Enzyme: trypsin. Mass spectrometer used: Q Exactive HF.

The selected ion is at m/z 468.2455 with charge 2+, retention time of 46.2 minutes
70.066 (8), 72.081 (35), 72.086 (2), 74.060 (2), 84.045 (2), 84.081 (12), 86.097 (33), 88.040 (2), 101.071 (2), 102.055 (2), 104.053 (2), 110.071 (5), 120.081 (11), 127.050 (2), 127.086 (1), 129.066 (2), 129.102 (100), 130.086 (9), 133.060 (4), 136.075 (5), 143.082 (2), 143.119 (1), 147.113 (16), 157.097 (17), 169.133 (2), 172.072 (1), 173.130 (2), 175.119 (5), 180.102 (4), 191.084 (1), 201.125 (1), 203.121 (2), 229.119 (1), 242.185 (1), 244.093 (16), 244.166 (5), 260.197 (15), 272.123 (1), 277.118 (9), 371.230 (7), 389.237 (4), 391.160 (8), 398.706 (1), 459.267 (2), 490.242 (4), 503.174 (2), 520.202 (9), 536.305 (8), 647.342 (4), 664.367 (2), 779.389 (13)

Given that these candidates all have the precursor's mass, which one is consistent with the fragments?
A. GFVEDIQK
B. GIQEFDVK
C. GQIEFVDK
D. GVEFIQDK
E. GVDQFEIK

Option: E; peptide: GVDQFEIK. Count of matched b and y ions: 1 for A, 1 for B, 1 for C, 3 for D and 8 for E.

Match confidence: confident, 99%
Assignments:
| m/z | ion |
|---|---|
| 129.102 | a(2)+ |
| 72.081 | imm(V) |
| 86.097 | imm(L/I) |
| 157.097 | b(2)+ |
| 244.093 | internal-DQ |
| 147.113 | y(1)+ |
| 260.197 | y(2)+ |
| 779.389 | y(6)+ |
| 84.081 | imm(K-NH3) |
| 120.081 | imm(F) |
| 520.202 | internal-DQFE |
| 130.086 | y(1)-NH3+ |
| 277.118 | internal-FE |
| 536.305 | y(4)+ |
| 391.160 | internal-DQF |
| 371.230 | y(3)-H2O+ |
| 647.342 | y(5)-NH3+ |
| 389.237 | y(3)+ |
| 88.040 | imm(D) |
| 102.055 | imm(E) |
| 84.045 | imm(E-H2O) |
| 101.071 | imm(Q) |
| 664.367 | y(5)+ |
| 272.123 | b(3)+ |
| 242.185 | y(2)-H2O+ |